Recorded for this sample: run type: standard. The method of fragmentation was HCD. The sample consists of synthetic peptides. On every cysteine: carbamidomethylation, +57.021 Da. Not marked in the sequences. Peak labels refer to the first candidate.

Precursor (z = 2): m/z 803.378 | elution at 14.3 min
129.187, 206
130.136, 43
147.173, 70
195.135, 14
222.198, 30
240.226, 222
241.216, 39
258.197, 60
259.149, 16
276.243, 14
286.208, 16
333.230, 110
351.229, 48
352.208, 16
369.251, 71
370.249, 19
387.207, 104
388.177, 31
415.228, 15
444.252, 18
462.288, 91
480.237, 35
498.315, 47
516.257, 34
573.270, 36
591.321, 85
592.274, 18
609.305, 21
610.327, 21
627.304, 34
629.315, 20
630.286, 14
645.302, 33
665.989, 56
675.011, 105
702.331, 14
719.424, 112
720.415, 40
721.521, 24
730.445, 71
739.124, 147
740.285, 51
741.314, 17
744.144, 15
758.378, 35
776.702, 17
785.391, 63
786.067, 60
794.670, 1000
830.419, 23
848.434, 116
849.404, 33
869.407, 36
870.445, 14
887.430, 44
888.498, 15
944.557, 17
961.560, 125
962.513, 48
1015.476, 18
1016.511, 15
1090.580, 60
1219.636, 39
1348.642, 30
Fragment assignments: y6-NH3 (702.33), b8 (1015.48)
Sequences that fit:
1) EKEEELEKEEGEK, weak
Precursor neutral mass: 1604.741 Da